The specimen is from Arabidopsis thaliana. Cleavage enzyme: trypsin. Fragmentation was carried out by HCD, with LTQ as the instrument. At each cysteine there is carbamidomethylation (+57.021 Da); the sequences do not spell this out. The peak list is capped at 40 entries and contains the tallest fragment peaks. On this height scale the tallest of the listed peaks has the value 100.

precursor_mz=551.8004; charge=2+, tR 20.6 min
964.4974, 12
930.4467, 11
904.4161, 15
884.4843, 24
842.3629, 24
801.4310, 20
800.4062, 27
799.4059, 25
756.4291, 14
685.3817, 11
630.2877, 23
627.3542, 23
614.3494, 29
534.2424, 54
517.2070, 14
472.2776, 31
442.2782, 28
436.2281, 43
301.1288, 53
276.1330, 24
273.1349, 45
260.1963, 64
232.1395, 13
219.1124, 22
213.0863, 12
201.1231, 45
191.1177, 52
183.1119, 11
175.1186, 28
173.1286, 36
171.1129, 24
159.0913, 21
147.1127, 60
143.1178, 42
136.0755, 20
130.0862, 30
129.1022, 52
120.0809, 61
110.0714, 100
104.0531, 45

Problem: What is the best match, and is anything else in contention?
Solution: AFGAAAPEIQK
ID confidence: secure, 98%
Not ruled out: nothing close

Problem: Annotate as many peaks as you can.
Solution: y1 +K (147.1127), y5 (614.3494), y6 +A (685.3817), y7 +A (756.4291), y9 +GA (884.4843), b2 +AF (219.1124), b3 +G (276.1330), y1-H2O (129.1022), y1-NH3 (130.0862), a2 (191.1177), immonium F (120.0809)
Looks chimeric with: HYSELPDIK/2 at m/z 551.28, with y2 (260.1963), b2 (301.1288), y4 (472.2776), b4 (517.2070), b5 (630.2877), y7 (801.4310), b7 (842.3629), y8 (964.4974)